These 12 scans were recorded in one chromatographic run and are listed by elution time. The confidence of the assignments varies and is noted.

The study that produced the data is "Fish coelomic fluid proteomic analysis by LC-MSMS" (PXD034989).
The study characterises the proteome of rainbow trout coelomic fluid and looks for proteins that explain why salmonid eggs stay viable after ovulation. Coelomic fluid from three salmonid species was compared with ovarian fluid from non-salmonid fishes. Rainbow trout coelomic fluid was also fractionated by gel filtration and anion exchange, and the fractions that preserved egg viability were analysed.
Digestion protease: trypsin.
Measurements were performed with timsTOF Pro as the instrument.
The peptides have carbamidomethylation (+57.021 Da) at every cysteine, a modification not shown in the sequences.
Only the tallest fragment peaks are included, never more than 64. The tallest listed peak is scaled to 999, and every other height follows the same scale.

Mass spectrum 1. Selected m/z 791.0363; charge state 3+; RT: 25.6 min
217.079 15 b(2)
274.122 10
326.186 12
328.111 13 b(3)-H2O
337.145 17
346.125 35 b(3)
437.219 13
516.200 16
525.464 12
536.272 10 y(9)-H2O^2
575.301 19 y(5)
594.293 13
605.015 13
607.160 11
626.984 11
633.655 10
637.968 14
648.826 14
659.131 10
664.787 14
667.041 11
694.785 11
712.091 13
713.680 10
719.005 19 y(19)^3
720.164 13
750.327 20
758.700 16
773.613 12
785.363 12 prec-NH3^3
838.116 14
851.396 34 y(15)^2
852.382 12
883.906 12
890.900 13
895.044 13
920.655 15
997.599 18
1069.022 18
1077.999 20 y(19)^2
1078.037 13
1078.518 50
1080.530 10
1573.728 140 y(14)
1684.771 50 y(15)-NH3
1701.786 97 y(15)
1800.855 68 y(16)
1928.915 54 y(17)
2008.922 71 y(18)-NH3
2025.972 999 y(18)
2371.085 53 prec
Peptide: SEEPQVQGNSEPEKQEEEAVK - fairly high, 90%

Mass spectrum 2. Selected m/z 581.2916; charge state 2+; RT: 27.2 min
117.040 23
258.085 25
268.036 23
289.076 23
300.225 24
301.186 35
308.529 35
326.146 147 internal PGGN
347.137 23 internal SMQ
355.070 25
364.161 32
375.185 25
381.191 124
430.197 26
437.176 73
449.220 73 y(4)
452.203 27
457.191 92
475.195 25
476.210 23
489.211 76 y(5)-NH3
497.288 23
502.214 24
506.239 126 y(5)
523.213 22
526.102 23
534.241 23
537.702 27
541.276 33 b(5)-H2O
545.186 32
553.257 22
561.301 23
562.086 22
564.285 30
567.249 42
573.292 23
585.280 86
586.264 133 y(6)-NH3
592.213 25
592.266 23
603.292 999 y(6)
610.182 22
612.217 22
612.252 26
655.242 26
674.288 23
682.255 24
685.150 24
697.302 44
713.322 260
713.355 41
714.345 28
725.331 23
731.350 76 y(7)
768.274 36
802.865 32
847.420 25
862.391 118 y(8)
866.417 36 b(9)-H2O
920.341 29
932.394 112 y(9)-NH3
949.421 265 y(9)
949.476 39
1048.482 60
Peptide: VISMQPGGNMK - high, 99%

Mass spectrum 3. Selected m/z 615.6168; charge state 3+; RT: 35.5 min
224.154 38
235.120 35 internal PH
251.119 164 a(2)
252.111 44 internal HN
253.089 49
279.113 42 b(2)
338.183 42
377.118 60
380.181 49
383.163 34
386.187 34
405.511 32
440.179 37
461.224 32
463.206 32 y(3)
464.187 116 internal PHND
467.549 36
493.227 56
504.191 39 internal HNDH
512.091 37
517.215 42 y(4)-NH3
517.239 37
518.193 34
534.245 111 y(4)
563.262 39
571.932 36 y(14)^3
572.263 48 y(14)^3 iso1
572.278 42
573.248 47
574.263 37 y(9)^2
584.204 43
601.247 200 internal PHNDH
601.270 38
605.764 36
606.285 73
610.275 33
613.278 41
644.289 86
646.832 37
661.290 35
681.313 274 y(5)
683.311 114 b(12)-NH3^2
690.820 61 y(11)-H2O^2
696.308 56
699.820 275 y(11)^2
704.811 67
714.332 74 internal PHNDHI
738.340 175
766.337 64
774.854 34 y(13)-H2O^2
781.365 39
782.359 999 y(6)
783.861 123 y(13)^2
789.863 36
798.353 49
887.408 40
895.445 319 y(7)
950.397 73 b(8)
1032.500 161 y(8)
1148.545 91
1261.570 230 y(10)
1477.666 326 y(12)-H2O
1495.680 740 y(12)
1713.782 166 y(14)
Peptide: MFAPHNDHITFACQR - high, 99%

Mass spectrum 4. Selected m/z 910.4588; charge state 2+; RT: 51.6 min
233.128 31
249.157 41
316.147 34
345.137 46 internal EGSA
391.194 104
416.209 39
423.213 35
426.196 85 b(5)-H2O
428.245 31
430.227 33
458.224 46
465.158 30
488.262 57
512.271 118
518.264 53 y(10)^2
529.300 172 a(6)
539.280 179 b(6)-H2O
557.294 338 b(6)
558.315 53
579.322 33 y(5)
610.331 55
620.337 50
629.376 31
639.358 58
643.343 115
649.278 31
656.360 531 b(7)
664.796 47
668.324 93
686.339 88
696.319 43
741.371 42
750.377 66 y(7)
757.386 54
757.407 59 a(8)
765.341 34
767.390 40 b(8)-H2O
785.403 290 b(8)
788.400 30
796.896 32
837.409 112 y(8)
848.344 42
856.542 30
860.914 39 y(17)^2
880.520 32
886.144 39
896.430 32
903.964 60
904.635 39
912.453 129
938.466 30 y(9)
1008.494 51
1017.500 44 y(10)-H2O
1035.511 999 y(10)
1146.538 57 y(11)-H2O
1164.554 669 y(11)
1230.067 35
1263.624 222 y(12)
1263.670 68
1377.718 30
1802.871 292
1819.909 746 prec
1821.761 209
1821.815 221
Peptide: VEGSALVEPTSGNSLMTK - fairly high, 90%

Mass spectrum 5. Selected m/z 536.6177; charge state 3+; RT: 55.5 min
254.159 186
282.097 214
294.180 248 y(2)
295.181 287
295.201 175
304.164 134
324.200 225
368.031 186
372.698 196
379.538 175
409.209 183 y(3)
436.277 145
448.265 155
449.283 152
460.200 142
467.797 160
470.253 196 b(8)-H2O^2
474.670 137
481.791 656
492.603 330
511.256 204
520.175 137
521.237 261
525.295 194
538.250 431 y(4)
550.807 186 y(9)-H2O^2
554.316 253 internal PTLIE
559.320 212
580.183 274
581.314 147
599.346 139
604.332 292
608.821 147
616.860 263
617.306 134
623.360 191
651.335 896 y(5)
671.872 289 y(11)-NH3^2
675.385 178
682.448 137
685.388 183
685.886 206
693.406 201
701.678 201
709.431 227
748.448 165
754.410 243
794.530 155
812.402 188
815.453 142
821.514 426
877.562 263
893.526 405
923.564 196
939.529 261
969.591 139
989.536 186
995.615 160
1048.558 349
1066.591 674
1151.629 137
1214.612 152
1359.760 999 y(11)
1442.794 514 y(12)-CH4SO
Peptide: TM[Oxidation]QLRPTLIEDFK - fairly high, 90%

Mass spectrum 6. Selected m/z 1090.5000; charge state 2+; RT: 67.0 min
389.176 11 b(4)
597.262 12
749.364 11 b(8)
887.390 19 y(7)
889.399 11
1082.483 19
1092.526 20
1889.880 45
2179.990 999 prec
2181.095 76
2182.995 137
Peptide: GSFPAAAFASSEGLGPHNFCR - low, 60%; alternatively anything else - low, 40%

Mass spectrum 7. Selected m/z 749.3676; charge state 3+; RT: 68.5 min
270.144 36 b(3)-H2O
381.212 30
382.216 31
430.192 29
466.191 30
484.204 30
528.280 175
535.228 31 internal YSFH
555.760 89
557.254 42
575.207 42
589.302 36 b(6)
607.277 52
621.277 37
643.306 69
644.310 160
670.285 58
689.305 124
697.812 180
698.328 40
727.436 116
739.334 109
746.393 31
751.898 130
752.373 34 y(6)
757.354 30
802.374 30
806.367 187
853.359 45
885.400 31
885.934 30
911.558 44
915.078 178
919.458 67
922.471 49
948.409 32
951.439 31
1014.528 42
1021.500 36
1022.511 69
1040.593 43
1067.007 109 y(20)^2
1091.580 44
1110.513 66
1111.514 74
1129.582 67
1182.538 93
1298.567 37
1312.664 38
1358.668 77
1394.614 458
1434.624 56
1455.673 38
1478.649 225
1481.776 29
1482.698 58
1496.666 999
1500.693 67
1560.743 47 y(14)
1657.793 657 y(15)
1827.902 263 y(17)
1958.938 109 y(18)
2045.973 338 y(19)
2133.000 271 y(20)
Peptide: ISSMGLPSDLHGIDAAYSFHK - fairly high, 90%

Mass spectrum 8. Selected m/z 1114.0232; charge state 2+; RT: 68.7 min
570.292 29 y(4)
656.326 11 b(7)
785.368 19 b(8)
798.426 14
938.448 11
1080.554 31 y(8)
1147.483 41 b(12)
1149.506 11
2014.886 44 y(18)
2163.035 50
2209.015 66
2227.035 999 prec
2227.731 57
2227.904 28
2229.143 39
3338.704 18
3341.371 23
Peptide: IVGGEEAEM[Oxidation]GSAPWQVM[Oxidation]LYK - fairly high, 90%

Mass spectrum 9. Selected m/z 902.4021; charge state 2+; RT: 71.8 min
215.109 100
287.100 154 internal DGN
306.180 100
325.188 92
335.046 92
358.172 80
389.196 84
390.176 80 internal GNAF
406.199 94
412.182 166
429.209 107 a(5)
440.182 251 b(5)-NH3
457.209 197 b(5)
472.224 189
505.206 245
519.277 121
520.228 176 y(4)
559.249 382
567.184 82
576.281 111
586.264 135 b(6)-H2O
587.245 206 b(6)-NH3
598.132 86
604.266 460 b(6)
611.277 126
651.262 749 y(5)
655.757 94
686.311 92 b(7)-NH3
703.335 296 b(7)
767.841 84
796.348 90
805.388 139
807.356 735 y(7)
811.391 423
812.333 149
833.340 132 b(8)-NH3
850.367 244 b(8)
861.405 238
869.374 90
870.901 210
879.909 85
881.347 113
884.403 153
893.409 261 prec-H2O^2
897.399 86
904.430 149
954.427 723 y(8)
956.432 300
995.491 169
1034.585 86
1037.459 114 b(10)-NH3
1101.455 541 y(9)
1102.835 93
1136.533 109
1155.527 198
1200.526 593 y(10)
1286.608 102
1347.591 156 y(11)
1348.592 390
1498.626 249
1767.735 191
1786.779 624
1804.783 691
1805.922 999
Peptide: VDGNAFVM[Oxidation]FGVMEDEK - fairly high, 90%

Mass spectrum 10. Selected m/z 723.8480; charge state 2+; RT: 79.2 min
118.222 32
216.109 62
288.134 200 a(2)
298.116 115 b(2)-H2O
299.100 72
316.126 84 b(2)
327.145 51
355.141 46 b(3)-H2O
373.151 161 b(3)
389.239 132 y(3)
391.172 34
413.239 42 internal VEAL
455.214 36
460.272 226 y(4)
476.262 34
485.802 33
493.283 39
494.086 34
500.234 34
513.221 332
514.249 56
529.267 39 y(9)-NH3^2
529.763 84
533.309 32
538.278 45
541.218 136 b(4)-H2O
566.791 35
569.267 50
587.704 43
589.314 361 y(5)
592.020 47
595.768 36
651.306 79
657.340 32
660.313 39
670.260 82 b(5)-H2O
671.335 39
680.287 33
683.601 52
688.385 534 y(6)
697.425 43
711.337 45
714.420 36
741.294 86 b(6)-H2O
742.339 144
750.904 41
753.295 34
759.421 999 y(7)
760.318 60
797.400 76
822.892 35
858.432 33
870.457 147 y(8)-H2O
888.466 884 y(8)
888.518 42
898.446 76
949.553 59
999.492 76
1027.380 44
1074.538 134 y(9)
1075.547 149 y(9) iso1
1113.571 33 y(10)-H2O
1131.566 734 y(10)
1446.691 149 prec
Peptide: EWGWEAVEALEK - high, 99%

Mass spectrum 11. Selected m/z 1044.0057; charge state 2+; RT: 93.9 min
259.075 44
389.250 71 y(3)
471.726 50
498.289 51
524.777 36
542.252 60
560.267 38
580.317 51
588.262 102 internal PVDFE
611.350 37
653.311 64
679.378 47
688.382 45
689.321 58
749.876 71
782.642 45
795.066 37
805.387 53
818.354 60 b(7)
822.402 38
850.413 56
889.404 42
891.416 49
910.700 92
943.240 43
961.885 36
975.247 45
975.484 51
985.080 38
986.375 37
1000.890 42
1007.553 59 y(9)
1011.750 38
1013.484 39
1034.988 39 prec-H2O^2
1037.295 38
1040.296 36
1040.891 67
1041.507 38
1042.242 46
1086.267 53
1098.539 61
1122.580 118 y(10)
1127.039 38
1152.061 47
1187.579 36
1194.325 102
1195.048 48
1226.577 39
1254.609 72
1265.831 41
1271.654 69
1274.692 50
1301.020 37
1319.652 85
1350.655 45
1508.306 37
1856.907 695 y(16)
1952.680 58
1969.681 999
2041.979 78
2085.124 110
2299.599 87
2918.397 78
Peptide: ETPVDFEFDTSMSVLTLR - fairly high, 90%

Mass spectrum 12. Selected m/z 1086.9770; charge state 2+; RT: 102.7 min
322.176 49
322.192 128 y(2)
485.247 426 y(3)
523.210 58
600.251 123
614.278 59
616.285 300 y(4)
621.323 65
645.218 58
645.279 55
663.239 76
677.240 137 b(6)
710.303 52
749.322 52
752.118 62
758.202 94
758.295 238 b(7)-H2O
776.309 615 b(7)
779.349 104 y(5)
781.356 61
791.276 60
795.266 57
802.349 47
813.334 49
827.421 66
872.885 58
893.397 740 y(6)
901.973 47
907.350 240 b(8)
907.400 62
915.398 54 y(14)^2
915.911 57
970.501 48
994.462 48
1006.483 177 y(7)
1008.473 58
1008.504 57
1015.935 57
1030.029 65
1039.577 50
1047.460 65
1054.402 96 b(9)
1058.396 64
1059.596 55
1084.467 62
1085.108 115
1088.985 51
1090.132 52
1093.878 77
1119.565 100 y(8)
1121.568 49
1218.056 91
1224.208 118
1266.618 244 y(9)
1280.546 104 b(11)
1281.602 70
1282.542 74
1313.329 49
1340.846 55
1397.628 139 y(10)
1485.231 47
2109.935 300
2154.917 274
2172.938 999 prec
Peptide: DLDSDMVMM[Oxidation]LINYMYFR - high, 98%